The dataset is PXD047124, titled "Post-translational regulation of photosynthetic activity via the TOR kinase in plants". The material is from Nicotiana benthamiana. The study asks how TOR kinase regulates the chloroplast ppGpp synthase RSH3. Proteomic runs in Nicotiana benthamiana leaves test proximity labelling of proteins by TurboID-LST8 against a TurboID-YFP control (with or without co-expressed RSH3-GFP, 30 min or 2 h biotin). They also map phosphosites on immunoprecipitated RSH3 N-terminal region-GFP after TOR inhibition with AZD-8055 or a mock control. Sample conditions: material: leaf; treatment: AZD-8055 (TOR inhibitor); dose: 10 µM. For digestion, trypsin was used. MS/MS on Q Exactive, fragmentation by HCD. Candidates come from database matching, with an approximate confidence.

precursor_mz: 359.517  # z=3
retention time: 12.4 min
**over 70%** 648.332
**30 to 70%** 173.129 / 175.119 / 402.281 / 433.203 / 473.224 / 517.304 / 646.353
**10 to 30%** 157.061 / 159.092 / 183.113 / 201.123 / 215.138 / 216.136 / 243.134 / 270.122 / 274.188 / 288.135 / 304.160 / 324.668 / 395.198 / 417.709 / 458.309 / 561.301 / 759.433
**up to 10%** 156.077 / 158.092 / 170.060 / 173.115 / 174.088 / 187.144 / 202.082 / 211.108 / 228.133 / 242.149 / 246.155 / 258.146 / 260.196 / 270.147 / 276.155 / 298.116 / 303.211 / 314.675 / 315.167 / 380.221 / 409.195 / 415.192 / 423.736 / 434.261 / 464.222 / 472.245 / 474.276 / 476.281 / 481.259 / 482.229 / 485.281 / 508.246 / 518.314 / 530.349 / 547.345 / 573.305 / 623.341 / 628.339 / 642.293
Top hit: IEWSKEER
ID confidence: 99%
Other contenders: none found
Matched intensity: 45% | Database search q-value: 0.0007 | Precursor neutral mass: 1075.529 Da | Residues the ladder does not order: none
Interpreted peaks: y_1-NH3 = 158.092 | immonium W = 159.092 | y_1 = 175.119 | a_2 = 215.138 | internal-SK = 216.136 | b_2 = 243.134 | internal-KE = 258.146 | y_2 = 304.160 | y_5^2+ = 324.668 | y_6-NH3^2+ = 409.195 | y_3-H2O = 415.192 | y_6^2+ = 417.709 | y_3 = 433.203 | y_7-H2O^2+ = 473.224 | y_7^2+ = 482.229 | y_4 = 561.301 | y_5 = 648.332